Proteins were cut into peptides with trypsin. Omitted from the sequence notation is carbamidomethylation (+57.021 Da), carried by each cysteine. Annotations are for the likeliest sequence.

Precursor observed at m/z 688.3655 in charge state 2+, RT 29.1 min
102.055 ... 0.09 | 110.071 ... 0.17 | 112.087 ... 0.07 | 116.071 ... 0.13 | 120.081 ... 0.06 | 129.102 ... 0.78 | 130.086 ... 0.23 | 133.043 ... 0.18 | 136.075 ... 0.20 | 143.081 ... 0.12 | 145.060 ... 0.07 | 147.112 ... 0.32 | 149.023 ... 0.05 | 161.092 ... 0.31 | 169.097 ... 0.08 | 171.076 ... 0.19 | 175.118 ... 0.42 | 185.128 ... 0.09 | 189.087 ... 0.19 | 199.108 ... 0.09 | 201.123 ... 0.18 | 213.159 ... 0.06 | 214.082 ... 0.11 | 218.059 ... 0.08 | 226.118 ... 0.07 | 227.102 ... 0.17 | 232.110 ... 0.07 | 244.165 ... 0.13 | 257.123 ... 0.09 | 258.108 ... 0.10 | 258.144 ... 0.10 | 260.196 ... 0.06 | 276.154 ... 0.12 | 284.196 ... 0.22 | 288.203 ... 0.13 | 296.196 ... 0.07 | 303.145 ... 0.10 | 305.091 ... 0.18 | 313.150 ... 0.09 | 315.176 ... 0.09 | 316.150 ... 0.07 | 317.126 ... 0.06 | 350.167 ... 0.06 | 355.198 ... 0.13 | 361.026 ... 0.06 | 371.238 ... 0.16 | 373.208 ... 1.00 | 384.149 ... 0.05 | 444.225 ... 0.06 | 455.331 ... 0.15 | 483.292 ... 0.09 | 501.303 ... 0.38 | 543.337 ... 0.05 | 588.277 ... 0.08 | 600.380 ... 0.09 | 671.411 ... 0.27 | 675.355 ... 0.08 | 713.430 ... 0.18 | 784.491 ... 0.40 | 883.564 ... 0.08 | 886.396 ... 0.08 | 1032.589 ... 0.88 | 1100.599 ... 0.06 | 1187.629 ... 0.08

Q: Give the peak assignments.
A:
imm(E)	102.055
y1-H2O+	129.102
y1-NH3+	130.086
imm(C(cam))	133.043
y1+	147.112
a2+	161.092
b2-H2O+	171.076
b2+	189.087
b3-H2O+	258.108
y2-H2O+	258.144
y2+	276.154
int. VLA	284.196
int. SGC	305.091
int. GCV	317.126
y3-H2O+	355.198
y3+	373.208
int. CVLA	444.225
y4-H2O+	483.292
y4+	501.303
y5+	600.380
y6+	671.411
y7+	784.491
y8+	883.564
y10+	1100.599
y11+	1187.629

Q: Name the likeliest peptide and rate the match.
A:
- TSSGCVLAVKPEK - 99%

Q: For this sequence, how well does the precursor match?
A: Theory gives m/z 688.3661; the error is then -0.9 ppm.